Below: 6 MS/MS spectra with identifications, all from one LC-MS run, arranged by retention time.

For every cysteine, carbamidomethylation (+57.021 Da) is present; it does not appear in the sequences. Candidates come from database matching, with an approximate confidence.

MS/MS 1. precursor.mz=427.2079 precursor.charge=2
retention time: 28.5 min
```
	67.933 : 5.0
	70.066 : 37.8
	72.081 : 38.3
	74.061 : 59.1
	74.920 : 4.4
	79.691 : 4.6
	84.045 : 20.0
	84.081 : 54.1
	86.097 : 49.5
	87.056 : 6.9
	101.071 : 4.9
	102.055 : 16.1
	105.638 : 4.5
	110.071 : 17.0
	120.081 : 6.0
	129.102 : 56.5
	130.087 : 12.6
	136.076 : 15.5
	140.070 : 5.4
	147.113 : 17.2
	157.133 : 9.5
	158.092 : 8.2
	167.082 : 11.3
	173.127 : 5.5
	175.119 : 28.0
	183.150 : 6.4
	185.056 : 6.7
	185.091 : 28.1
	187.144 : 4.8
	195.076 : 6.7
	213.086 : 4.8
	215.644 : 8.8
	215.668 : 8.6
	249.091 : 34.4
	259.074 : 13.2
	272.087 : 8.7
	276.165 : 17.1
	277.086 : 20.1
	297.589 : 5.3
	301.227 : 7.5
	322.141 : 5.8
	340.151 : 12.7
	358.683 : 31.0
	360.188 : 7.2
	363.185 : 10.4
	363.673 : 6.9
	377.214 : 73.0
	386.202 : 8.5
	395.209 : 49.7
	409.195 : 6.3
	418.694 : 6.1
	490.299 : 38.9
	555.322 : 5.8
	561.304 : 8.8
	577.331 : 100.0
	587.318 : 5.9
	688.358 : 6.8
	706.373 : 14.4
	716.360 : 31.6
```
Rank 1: M(+15.99)ESITTR
How sure: 99%
Protein's organism: Segatella baroniae
Assigned peaks: {"y5": 577.331, "y3": 377.214, "T immonium": 74.061, "parent-CH4SO(2+)": 395.209, "L/I immonium": 86.097, "y4": 490.299, "a2": 249.091, "y1": 175.119, "b2": 277.086, "E-H2O immonium": 84.045, "y2": 276.165, "E immonium": 102.055, "y6": 706.373, "b2-H2O": 259.074, "y1-NH3": 158.092, "y3-NH3": 360.188, "y6-H2O": 688.358, "parent-NH3(2+)": 418.694, "b2-CH4SO": 213.086}

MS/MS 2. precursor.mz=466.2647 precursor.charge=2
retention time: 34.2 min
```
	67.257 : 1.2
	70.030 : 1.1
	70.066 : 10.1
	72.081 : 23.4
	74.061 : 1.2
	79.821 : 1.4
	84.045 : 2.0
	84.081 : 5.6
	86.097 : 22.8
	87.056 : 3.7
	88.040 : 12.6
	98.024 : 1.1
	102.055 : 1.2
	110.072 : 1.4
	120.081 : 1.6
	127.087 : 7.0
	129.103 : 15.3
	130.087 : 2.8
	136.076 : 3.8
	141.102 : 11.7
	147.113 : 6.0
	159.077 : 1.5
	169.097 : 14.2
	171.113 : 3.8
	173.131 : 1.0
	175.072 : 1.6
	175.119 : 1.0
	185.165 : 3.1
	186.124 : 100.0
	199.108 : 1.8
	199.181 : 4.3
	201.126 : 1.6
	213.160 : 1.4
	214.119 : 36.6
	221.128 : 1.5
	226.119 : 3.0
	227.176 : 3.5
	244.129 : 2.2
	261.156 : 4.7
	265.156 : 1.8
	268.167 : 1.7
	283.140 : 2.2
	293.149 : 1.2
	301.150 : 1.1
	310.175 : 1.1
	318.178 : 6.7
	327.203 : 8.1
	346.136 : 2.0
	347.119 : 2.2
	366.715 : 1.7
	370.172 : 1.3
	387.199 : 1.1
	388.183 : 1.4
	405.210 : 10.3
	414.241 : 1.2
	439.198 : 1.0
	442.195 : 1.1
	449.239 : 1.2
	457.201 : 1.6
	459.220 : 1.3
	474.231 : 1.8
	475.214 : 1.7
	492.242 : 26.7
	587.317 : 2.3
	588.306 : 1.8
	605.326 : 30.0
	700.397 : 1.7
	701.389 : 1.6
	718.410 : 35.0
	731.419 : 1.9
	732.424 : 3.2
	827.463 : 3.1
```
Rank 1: NVILSSGNK
How sure: 99%
Protein's organism: Segatella baroniae
Assigned peaks: {"a2": 186.124, "b2": 214.119, "y7": 718.410, "y6": 605.326, "y5": 492.242, "V immonium": 72.081, "L/I immonium": 86.097, "y1-H2O": 129.103, "y4": 405.210, "b3": 327.203, "y3": 318.178, "y1": 147.113, "K-NH3 immonium": 84.081, "y2": 261.156, "internal IL-CO": 199.181, "a1": 87.056, "internal IL": 227.176, "internal VI-CO": 185.165, "y1-NH3": 130.087, "y6-H2O": 587.317, "y2-NH3": 244.129, "internal SSGN": 346.136, "y5-H2O": 474.231, "y5-NH3": 475.214, "y7-H2O": 700.397, "y7-NH3": 701.389, "internal LS": 201.126, "internal SS": 175.072, "internal VI": 213.160, "y4-NH3": 388.183, "y4-H2O": 387.199, "b3-NH3": 310.175, "y3-NH3": 301.150}

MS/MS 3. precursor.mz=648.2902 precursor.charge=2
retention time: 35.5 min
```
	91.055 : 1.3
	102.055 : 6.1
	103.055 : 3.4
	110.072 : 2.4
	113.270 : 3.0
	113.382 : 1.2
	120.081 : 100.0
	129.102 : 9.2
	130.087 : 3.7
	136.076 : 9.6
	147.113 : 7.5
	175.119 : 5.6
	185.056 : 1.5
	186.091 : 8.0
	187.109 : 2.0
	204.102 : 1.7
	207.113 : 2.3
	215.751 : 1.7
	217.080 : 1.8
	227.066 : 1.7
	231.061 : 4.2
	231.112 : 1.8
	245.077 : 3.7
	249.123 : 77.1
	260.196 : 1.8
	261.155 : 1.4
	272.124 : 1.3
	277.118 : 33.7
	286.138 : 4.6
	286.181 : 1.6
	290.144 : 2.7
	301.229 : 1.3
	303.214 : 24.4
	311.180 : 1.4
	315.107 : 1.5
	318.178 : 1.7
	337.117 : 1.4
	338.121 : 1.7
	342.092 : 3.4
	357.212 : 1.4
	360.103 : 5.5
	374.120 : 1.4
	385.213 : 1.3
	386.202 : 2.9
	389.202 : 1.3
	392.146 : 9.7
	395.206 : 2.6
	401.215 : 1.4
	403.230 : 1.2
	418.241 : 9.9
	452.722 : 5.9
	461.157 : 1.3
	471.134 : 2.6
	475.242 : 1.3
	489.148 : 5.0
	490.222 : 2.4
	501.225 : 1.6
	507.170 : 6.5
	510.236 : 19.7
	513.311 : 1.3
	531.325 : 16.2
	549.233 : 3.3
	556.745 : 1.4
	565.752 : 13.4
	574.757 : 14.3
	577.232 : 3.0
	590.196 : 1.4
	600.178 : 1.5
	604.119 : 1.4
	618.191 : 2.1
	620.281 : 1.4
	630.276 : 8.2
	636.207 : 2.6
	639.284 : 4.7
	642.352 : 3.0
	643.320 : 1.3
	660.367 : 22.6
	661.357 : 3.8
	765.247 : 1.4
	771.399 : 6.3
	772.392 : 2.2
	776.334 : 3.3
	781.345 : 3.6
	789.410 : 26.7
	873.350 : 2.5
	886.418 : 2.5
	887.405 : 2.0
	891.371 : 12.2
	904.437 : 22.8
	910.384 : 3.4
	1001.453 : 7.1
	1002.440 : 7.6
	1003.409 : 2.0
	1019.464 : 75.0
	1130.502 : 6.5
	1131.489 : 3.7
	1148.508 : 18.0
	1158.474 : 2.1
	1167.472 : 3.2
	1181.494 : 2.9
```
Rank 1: FEDDEELDRK
How sure: 99%
Protein's organism: Segatella baroniae
Assigned peaks: {"F immonium": 120.081, "a2": 249.123, "y8": 1019.464, "b2": 277.118, "y6": 789.410, "y2": 303.214, "y7": 904.437, "y5": 660.367, "y8(2+)": 510.236, "y9": 1148.508, "y4": 531.325, "y9(2+)": 574.757, "y9-H2O(2+)": 565.752, "y3": 418.241, "b3": 392.146, "y1-H2O": 129.102, "y8-NH3": 1002.440, "y1": 147.113, "y8-H2O": 1001.453, "y9-H2O": 1130.502, "b4": 507.170, "y6-H2O": 771.399, "E immonium": 102.055, "y7(2+)": 452.722, "internal EDD": 360.103, "internal EDDE": 489.148, "parent-H2O(2+)": 639.284, "internal DD": 231.061, "internal ED": 245.077, "y9-NH3": 1131.489, "y1-NH3": 130.087, "internal EDD-H2O": 342.092, "y5-H2O": 642.352, "y6-H2O(2+)": 386.202, "y6(2+)": 395.206, "y7-H2O": 886.418, "y7-NH3": 887.405, "internal ED-CO": 217.080, "internal ED-H2O": 227.066, "y8-H2O(2+)": 501.225, "internal DEE": 374.120, "y3-NH3": 401.215, "y4-H2O": 513.311}

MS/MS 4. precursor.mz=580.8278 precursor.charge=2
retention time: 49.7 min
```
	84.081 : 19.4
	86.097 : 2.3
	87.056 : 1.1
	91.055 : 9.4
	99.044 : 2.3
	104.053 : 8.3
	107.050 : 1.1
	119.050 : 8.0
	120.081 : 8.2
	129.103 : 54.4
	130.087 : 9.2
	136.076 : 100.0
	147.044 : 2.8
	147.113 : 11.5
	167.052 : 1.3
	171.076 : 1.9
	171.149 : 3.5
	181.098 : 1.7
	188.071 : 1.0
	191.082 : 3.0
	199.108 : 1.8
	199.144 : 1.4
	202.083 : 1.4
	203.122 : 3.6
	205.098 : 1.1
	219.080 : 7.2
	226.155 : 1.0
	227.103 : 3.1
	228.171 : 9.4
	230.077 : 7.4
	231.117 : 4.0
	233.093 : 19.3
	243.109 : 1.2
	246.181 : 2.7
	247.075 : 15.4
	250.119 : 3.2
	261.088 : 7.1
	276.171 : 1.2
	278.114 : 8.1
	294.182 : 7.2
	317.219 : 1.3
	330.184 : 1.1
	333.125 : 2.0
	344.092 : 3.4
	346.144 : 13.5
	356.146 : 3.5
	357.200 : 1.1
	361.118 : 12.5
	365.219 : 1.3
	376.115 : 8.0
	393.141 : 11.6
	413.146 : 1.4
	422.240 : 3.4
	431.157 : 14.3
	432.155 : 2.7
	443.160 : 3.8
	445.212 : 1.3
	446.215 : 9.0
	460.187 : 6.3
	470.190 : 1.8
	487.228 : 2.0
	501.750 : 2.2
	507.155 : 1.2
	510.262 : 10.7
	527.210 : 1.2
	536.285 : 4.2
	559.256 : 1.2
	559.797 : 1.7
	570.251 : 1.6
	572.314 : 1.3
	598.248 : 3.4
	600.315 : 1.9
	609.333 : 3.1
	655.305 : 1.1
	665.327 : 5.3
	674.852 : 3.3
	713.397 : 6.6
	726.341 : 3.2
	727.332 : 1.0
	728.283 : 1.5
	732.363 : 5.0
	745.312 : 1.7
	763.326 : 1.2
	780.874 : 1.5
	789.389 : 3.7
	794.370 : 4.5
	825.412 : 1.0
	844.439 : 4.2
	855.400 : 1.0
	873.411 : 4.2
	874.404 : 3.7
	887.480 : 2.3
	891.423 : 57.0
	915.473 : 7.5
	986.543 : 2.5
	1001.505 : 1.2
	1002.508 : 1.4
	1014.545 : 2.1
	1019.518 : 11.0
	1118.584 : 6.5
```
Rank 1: RSQDLLMAVK
How sure: 90%
Protein's organism: Segatella baroniae
Assigned peaks: {"y1-H2O": 129.103, "K-NH3 immonium": 84.081, "y1": 147.113, "y2-H2O": 228.171, "y1-NH3": 130.087, "M immonium": 104.053, "b8": 915.473, "b6": 713.397, "b7": 844.439, "y2": 246.181, "y9-H2O": 986.543, "L/I immonium": 86.097, "a8": 887.480, "b9": 1014.545, "b4": 487.228, "b5": 600.315, "y3": 317.219, "parent-NH3(2+)": 572.314, "b6(2+)": 357.200}
Probable second peptide in the scan: YNDMVVKPEENGAFK, charge 3, m/z 580.95; its peaks: b2 278.114, y2 294.182, y3 365.219, b3 393.141, y4 422.240, y5 536.285, y6 665.327, y7 794.370, y8 891.423, y9 1019.518, y10 1118.584

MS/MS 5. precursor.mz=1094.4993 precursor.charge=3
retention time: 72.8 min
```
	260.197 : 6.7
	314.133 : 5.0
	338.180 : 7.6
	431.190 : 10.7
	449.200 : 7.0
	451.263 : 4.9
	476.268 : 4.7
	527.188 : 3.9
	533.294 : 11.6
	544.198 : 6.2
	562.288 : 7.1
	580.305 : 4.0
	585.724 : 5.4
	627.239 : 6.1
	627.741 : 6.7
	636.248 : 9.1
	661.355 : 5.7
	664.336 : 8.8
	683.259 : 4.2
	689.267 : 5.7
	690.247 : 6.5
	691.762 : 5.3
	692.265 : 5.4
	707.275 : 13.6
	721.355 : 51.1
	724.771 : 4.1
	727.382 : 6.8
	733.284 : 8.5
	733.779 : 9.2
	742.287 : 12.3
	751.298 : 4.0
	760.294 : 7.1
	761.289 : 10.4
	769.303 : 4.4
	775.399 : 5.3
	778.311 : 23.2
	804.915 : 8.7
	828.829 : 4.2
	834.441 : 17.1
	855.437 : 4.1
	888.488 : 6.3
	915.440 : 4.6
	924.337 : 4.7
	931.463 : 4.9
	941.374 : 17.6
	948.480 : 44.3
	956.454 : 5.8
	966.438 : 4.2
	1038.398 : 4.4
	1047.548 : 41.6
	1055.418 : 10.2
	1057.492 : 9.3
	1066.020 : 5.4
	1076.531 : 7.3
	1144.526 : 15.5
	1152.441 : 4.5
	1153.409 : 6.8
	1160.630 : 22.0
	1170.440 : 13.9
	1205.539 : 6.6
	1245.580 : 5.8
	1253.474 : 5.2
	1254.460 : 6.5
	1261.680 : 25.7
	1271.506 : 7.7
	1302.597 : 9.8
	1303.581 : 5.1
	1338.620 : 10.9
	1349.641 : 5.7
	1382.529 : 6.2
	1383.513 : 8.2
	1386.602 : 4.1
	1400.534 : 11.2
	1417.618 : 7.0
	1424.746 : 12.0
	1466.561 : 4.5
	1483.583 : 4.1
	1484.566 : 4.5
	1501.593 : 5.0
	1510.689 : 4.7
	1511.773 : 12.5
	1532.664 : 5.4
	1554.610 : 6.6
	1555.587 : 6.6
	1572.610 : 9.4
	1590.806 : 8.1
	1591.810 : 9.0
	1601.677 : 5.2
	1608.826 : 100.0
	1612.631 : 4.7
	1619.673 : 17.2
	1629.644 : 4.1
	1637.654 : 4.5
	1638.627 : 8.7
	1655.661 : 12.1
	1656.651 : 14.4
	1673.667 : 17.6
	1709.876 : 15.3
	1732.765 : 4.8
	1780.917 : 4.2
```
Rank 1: QDHYYAYNDTETATPSYTLVNIGMGTDLK
How sure: 99%
Protein's organism: Segatella baroniae
Assigned peaks: {"y15": 1608.826, "y7": 721.355, "y9": 948.480, "y10": 1047.548, "y12": 1261.680, "b6": 778.311, "y11": 1160.630, "b7": 941.374, "b14": 1673.667, "y8": 834.441, "y16": 1709.876, "b14-NH3": 1656.651, "b9": 1170.440, "b5": 707.275, "y14": 1511.773, "b12-H2O(2+)": 742.287, "b14-H2O": 1655.661, "y13": 1424.746, "y5": 533.294, "b11": 1400.534, "b6-NH3": 761.289, "b8": 1055.418, "b13": 1572.610, "b10(2+)": 636.248, "y15-NH3": 1591.810, "y6": 664.336, "y15(2+)": 804.915, "b11-NH3": 1383.513, "y15-H2O": 1590.806, "b10": 1271.506, "internal PSYTL": 562.288, "b6-H2O": 760.294, "internal TPSY": 449.200, "b9-NH3": 1153.409, "b10-NH3(2+)": 627.741, "y2": 260.197, "b13-NH3": 1555.587, "b13-H2O": 1554.610, "b5-NH3": 690.247, "b10-NH3": 1254.460, "b11-H2O": 1382.529, "b10-H2O(2+)": 627.239, "internal PSYTLV": 661.355, "b5-H2O": 689.267, "b11-NH3(2+)": 692.265, "b9(2+)": 585.724, "b11-H2O(2+)": 691.762, "b10-H2O": 1253.474, "b12": 1501.593, "y9-NH3": 931.463, "b7-NH3": 924.337, "y4": 476.268, "y27-H2O(2+)": 1510.689, "b12-NH3": 1484.566, "b9-H2O": 1152.441, "b8-NH3": 1038.398, "y17": 1780.917, "b14-NH3(2+)": 828.829, "y16(2+)": 855.437, "b12-H2O": 1483.583, "b12(2+)": 751.298, "b4-NH3": 527.188}

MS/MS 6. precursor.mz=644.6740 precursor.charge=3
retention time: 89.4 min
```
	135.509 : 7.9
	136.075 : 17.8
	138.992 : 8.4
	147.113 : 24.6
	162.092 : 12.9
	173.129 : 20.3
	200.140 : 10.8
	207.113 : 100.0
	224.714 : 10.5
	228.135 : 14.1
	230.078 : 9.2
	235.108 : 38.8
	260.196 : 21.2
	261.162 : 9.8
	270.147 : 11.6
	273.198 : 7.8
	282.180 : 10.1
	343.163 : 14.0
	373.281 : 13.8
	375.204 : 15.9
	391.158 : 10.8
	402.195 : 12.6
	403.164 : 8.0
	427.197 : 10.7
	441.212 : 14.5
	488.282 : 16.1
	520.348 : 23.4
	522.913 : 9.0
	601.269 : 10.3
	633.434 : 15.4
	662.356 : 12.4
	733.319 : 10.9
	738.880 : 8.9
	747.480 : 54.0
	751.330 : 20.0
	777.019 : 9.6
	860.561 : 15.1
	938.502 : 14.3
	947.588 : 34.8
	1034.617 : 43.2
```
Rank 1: SFSSINDFSSLNIFLIK
How sure: 99%
Protein's organism: Segatella baroniae
Assigned peaks: {"a2": 207.113, "y6": 747.480, "y9": 1034.617, "b2": 235.108, "y8": 947.588, "y1": 147.113, "y4": 520.348, "y2": 260.196, "b7": 751.330, "internal NIF": 375.204, "y5": 633.434, "y7": 860.561, "internal IN": 228.135, "internal IND": 343.163, "y3": 373.281, "internal SSIN": 402.195, "b7-H2O": 733.319, "internal IN-CO": 200.140, "b4-H2O": 391.158, "internal IF": 261.162, "internal ND": 230.078}

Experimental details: Species of origin: Segatella baroniae B14. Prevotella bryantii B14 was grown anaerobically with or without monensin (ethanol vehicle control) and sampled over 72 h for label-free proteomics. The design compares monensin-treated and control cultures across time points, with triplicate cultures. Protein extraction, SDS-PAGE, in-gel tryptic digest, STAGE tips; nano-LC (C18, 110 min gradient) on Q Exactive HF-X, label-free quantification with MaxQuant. The sample: strain: B14; material: cells; medium: M2-B. Enzymatic digestion was performed using trypsin. MS/MS fragmentation: HCD.